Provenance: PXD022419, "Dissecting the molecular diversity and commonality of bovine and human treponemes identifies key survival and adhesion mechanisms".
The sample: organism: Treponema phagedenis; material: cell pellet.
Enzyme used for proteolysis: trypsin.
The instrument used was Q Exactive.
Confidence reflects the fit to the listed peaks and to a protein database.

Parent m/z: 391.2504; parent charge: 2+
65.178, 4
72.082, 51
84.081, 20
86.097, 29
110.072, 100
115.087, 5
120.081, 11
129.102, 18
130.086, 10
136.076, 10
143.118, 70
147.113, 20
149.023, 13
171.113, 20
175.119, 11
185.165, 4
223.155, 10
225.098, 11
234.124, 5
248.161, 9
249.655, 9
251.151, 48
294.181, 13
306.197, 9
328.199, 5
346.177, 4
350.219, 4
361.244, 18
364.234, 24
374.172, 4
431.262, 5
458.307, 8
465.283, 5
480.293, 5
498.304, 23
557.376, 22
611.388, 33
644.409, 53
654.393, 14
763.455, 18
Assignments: 147.11 [y1], 248.16 [y2], 361.24 [y3], 498.30 [y4], 249.66 [y4++], 611.39 [y5], 306.20 [y5++], 171.11 [b2], 129.10 [y1-H2O], 130.09 [y1-NH3], 480.29 [y4-H2O], 143.12 [a2], 223.16 [int. LH-CO], 251.15 [int. LH], 350.22 [int. VLH], 364.23 [int. LHL], 465.28 [int. LHLT], 72.08 [imm. V], 84.08 [imm. K-NH3], 86.10 [imm. L/I], 110.07 [imm. H]
Sequence: AVLHLTK
How sure: 99%
Calculated monoisotopic mass: 780.4858 Da
Share of listed intensity explained: 71%
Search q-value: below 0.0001
Protein: Thioredoxin (trxA, A0A0B7GX02)
Protein positions: 2-8
Observed mass: 780.486 Da
Stretches of unproven order: A1-V2